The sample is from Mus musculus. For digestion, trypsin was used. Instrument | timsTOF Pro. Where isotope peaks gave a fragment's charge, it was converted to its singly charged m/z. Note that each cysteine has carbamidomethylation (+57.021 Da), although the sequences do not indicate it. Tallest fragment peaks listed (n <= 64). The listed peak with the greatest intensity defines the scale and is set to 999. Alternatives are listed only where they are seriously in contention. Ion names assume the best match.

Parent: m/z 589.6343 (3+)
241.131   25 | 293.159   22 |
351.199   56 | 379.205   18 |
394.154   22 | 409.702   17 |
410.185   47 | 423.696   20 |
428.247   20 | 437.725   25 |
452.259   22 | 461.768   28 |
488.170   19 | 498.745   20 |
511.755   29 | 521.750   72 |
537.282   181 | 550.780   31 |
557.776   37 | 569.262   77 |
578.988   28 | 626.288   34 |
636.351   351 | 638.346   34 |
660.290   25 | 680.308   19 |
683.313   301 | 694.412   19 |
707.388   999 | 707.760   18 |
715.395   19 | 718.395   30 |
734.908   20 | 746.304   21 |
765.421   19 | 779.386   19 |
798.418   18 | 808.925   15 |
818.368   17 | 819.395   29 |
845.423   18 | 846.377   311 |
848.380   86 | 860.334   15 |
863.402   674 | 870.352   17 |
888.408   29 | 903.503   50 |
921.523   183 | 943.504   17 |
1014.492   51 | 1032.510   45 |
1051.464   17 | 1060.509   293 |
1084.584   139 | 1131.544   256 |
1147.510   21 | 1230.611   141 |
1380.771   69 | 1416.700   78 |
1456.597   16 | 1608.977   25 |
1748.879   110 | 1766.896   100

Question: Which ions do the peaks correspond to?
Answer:
351.199: y3+ +FGK
537.282: y4+ +W
636.351: y5+ +V
707.388: y6+ +A
921.523: y7+ +K[hydroxyisobutyryl]
1084.584: y8+ +Y
569.262: b5+
626.288: b6+ +G
683.313: b7+ +G
846.377: b8+ +Y
423.696: b8++
1060.509: b9+ +K[hydroxyisobutyryl]
1131.544: b10+ +A
1230.611: b11+ +V
1416.700: b12+ +W
521.750: b9-H2O++
1032.510: a9+
1766.896: parent+

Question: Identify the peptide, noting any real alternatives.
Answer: {"RPEGEGGYK[hydroxyisobutyryl]AVWFGK": "90%"}

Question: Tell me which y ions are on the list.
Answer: y3, y4, y5, y6, y7 and y8.